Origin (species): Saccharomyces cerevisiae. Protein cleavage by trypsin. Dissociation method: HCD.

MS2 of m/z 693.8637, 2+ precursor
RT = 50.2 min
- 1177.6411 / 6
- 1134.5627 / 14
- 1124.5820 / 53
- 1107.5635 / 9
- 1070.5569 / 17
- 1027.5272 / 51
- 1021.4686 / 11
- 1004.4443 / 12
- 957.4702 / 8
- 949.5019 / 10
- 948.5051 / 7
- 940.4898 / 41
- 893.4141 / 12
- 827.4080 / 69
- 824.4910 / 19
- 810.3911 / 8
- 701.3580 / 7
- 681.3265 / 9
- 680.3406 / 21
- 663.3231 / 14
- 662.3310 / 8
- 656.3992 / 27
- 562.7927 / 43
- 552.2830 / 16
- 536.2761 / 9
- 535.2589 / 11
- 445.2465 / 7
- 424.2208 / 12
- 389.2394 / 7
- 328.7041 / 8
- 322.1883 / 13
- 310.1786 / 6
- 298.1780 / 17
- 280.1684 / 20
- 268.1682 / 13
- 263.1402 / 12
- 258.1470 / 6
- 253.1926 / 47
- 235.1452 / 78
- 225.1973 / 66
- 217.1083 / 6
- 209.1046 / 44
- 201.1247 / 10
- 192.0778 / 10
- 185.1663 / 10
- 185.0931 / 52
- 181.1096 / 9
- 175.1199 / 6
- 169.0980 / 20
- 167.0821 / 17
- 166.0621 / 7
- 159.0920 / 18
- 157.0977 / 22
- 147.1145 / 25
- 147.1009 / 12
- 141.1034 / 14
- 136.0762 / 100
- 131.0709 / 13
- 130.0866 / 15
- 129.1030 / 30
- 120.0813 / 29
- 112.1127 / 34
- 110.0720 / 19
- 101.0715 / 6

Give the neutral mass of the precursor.
Neutral mass: 1385.713 Da; formula: (m/z − 1.00728) × 2.

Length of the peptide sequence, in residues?
11 residues long.

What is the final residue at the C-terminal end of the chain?
K = lysine.

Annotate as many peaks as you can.
147.1145: y1 +K
310.1786: y2 +Y
424.2208: y3 +N
552.2830: y4 +Q
680.3406: y5 +Q
827.4080: y6 +F
940.4898: y7 +I
1027.5272: y8 +S
1124.5820: y9 +P
562.7927: y9^2
263.1402: b2 +YV
129.1030: y1-H2O
130.0866: y1-NH3
535.2589: y4-NH3
663.3231: y5-NH3
810.3911: y6-NH3
1107.5635: y9-NH3
235.1452: a2
157.0977: internal PS-CO
167.0821: internal PS-H2O
185.0931: internal PS
201.1247: internal SI
280.1684: internal PSI-H2O
298.1780: internal PSI
445.2465: internal PSIF
101.0715: imm. Q
120.0813: imm. F
136.0762: imm. Y

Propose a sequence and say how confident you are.
YVPSIFQQNYK - strong, 90%

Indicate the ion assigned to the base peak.
The m/z 136.0762 peak is imm. Y, meaning the immonium ion of tyrosine.

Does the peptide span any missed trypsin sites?
It has none.

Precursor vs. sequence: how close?
Using the theoretical m/z of 693.8563, one obtains an error of +10.7 ppm.

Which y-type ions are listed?
y1, y2, y3, y4, y5, y6, y7, y8 and y9.